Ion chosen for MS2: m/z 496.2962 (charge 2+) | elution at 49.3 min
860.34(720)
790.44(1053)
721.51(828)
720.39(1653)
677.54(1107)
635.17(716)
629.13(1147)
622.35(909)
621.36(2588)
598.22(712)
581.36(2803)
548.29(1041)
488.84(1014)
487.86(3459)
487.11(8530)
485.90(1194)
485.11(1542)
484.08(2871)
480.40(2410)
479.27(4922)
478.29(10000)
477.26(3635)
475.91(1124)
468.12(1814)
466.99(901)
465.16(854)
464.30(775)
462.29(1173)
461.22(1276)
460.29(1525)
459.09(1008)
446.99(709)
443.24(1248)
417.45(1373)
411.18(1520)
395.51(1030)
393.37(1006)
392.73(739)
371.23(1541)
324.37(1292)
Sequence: GTLVIM[Oxidation]LTK (0.98)
Modifications: oxidation on M6; Residues whose order the peaks leave open: G1-T2, I5-K9
Interpreted peaks:
- b4, 371.23
- y7^2+, 417.45
- prec-18^2+, 487.11
- y5, 621.36
- y5 iso1, 622.35
- y6, 720.39
- y6 iso1, 721.51

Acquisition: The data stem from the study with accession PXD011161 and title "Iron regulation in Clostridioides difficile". The sample is from Clostridioides difficile 050-P50-2011. The sample: material: cells (cytoplasmic proteome); genotype: wild type; treatment: low iron; dose: 0.2 µM iron; time: exponential growth phase; medium: Clostridium difficile minimal medium (CDMM). For digestion, trypsin was used. Instrument used: LTQ Orbitrap Elite. Fragmentation used: CID. Fragments were measured at unit resolution, so match them within 0.5 m/z.